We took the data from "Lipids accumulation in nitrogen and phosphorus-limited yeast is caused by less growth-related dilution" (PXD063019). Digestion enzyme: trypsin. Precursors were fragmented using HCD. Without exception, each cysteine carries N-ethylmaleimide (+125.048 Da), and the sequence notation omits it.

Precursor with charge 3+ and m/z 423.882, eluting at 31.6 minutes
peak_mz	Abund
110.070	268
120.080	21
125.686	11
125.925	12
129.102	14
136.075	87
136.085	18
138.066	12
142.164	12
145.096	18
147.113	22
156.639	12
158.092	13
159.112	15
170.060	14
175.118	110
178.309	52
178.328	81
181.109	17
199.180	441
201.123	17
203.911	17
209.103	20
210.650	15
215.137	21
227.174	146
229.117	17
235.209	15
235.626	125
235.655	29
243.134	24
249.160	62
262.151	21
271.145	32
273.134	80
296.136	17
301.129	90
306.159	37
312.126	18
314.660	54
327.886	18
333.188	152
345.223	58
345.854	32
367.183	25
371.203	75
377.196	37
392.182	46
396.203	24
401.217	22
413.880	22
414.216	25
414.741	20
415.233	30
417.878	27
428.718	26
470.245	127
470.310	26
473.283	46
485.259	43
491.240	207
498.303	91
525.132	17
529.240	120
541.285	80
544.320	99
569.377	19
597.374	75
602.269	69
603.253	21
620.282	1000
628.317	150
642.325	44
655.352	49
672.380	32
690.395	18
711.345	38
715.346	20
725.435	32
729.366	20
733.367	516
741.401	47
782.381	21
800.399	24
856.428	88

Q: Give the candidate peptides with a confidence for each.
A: HYLDISAHASR
Assignment confidence: 0.99

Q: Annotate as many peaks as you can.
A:
y1 175.118
y2 262.151
y3 333.188
y4 470.245
y4++ 235.626
y5 541.285
y5++ 271.145
y6 628.317
y6++ 314.660
y7 741.401
y7++ 371.203
y8 856.428
y8++ 428.718
y9++ 485.259
b2 301.129
b3 414.216
b4 529.240
b5 642.325
b7 800.399
y1-NH3 158.092
b3-H2O 396.203
b6-H2O 711.345
b7-H2O 782.381
a2 273.134
p-H2O+++ 417.878
internal SAH 296.136
internal YLD 392.182
H immonium 110.070
Y immonium 136.075
Apparently also in the isolation window: IREVVQAQGIR, charge 3, m/z 423.59; its peaks: y3 345.223, y4 473.283, b4 498.303, y5 544.320, b5 597.374, y6 672.380, b6 725.435